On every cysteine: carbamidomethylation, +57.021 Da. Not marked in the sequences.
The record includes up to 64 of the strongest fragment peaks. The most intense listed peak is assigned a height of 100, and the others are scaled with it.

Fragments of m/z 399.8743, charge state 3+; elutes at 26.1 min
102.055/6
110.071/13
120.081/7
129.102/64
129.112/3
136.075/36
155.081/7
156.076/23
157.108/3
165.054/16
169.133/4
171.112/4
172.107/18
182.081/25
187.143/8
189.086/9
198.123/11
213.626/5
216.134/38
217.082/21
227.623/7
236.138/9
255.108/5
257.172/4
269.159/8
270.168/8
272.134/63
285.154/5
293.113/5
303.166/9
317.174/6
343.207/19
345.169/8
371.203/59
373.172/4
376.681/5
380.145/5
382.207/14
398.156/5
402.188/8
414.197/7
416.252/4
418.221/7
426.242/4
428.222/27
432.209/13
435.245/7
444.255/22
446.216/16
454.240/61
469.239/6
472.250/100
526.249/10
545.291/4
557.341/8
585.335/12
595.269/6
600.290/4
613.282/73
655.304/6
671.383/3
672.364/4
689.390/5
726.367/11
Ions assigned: y1+ +Y (182.081); y3+ +SE (398.156); y4+ +K (526.249); y5+ +S (613.282); y6+ +I (726.367); b2+ +RD (272.134); b3+ +V (371.203); b4+ +T (472.250); b5+ +I (585.335); b6+ +S (672.364); b8++ +KS (444.255); y2-H2O+ (293.113); y3-H2O+ (380.145); y5-H2O+ (595.269); b2-NH3+ (255.108); b4-H2O+ (454.240); b4-H2O++ (227.623); b8-H2O++ (435.245); a1+ (129.112); a3+ (343.207); a5+ (557.341); internal SE-CO (189.086); internal SK-H2O (198.123); internal SK (216.134); internal SE (217.082); internal SKS-H2O (285.154); internal SKS (303.166); internal ISKS (416.252); internal SKSE (432.209); immonium E (102.055); immonium Y (136.075)
Matches: {"RDVTISKSEY": "99%"}
Molecular formula: C51H84N14O19; Monoisotopic mass: 1196.6037 Da; Precursor mass error: -2.2 ppm; Bond coverage: 8 of 9; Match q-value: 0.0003; Protein match: Phytanoyl-CoA dioxygenase, peroxisomal (PHYH, O14832); Precursor neutral mass: 1196.601 Da

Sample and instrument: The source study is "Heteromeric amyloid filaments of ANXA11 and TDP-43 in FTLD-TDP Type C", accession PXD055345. The material is from Homo sapiens. Conditions of this sample: material: prefrontal cortex, sarkosyl-insoluble filament extract; clinical group: FTLD-TDP type C; extract: sarkosyl-insoluble, chymotrypsin digest; fraction: 1. The peptides result from digestion with chymotrypsin. Fragmentation by HCD; spectra measured on Q Exactive Plus.